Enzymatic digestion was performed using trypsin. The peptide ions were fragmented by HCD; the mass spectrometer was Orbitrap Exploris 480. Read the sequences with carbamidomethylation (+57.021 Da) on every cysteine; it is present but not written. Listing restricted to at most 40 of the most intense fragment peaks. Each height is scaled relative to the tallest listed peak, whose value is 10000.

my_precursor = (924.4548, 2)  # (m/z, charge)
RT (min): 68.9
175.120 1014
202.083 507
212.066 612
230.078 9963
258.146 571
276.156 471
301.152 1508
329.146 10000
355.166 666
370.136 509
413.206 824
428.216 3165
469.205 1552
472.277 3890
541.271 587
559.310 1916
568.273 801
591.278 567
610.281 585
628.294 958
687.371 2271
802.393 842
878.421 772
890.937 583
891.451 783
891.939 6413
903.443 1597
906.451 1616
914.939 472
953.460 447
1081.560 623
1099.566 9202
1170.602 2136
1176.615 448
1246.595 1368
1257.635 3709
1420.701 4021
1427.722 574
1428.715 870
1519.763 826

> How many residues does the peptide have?
It has 18 residues.

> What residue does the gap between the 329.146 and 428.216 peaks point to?
The residue mass of valine (V) is 99.068, which matches the gap of 99.070.

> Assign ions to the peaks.
276.156: y2, 472.277: y4, 559.310: y5, 687.371: y7, 802.393: y8, 903.443: y9, 1099.566: y11, 1170.602: y12, 1257.635: y13, 1420.701: y14, 1519.763: y15, 230.078: b2, 329.146: b3, 428.216: b4, 591.278: b5, 258.146: y2-H2O, 1081.560: y11-H2O, 212.066: b2-H2O, 202.083: a2, 301.152: a3, 413.206: int(PVTD)

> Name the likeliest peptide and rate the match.
1) DNVVYSAPVTDGASPVEK (99%)

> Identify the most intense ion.
For m/z 329.146, the assignment is b3: the first 3 residues (DNV), charge 1+.

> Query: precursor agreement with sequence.
By calculation the m/z is 924.4547, which means an error of +0.1 ppm.

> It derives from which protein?
Integrin alpha-PS1 (A0A8R2AQY8), residues 250 to 267 (not unique: other genes encoding it, 1).